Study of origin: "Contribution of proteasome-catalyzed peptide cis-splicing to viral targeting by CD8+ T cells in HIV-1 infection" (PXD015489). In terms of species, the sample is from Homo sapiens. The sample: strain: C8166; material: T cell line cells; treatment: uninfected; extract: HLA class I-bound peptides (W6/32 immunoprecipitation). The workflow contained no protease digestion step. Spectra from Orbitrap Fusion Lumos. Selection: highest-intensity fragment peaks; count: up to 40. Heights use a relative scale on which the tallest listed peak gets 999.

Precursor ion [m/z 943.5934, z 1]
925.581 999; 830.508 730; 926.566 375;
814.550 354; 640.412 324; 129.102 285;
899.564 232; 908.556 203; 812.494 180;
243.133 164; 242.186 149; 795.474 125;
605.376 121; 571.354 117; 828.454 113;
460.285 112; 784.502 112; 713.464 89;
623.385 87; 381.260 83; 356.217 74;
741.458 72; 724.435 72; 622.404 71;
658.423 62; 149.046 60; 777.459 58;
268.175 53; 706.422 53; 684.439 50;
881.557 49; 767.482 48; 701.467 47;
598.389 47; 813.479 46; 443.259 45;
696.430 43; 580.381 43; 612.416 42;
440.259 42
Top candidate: ELLKRTAL 0.99
Theoretical neutral mass: 942.5862 Da
Cleavages seen: 7 of 7
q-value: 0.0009
Taxon: Homo sapiens
Measured neutral mass: 942.586 Da
Order not shown by the fragments: none
Assignments:
925.581 999 [precursor-H2O]; 830.508 730 [?]; 926.566 375 [precursor-NH3];
814.550 354 [y7]; 640.412 324 [b5]; 129.102 285 [?];
899.564 232 [?]; 908.556 203 [?]; 812.494 180 [b7];
243.133 164 [b2]; 242.186 149 [internal LK]; 795.474 125 [b7-NH3];
605.376 121 [?]; 571.354 117 [y5-NH3]; 828.454 113 [?];
460.285 112 [y4]; 784.502 112 [a7]; 713.464 89 [a6];
623.385 87 [b5-NH3]; 381.260 83 [?]; 356.217 74 [b3];
741.458 72 [b6]; 724.435 72 [b6-NH3]; 622.404 71 [b5-H2O];
658.423 62 [?]; 149.046 60 [?]; 777.459 58 [?];
268.175 53 [?]; 706.422 53 [?]; 684.439 50 [y6-NH3];
881.557 49 [?]; 767.482 48 [?]; 701.467 47 [y6];
598.389 47 [?]; 813.479 46 [?]; 443.259 45 [y4-NH3];
696.430 43 [?]; 580.381 43 [?]; 612.416 42 [a5];
440.259 42 [?]